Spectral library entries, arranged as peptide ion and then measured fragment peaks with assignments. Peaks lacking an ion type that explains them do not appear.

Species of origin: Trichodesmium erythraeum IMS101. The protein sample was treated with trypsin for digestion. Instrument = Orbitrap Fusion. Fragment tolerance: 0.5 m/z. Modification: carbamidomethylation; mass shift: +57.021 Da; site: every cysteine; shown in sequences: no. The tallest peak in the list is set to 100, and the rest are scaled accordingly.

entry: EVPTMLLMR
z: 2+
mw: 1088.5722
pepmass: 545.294
mz 175.05 intens 28 (y1)
mz 201.10 intens 66 (a2)
mz 211.02 intens 13 (b2-H2O)
mz 306.15 intens 9 (y2)
mz 419.08 intens 24 (y3)
mz 420.15 intens 7 (y3 M+1)
mz 431.18 intens 24 (y7^2)
mz 532.21 intens 40 (y4)
mz 533.34 intens 18 (y4 M+1)
mz 663.26 intens 100 (y5)
mz 664.28 intens 27 (y5 M+1)
mz 764.32 intens 99 (y6)
mz 843.38 intens 17 (y7-H2O)
mz 861.39 intens 93 (y7)
mz 862.33 intens 49 (y7 M+1)
//
Reliability: 0.99

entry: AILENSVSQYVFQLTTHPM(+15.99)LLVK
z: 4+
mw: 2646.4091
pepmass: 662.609
mz 135.98 intens 100 (imm(Y))
mz 147.02 intens 28 (y1)
mz 157.06 intens 94 (a2)
mz 185.05 intens 57 (b2)
mz 246.10 intens 22 (y2)
mz 298.10 intens 18 (b3)
mz 427.16 intens 39 (b4)
mz 584.74 intens 33 (y10^2)
mz 610.22 intens 20 (b6-H2O)
mz 628.24 intens 40 (b6)
mz 639.81 intens 16 (y11-H2O^2)
mz 709.23 intens 20 (b7-H2O)
mz 710.26 intens 23 (b7-NH3)
mz 716.33 intens 83 (y6)
mz 717.37 intens 39 (y6 M+1)
mz 722.79 intens 66 (y12^2)
mz 772.32 intens 36 (y13^2)
mz 835.34 intens 23 (y7-H2O)
mz 853.37 intens 45 (y7)
mz 942.46 intens 21 (b9)
mz 954.42 intens 24 (y8)
mz 1055.48 intens 41 (y9)
mz 1056.51 intens 29 (y9 M+1)
mz 1168.51 intens 39 (y10)
mz 1169.57 intens 31 (y10 M+1)
//
Reliability: 0.99

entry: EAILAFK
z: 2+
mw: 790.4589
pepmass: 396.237
mz 120.12 intens 34 (imm(F))
mz 129.10 intens 32 (y1-H2O)
mz 147.01 intens 100 (y1)
mz 172.97 intens 58 (a2)
mz 183.01 intens 30 (b2-H2O)
mz 200.97 intens 22 (b2)
mz 294.09 intens 78 (y2)
mz 365.10 intens 58 (y3)
mz 478.20 intens 53 (y4)
mz 479.19 intens 18 (y4 M+1)
//
Reliability: 0.95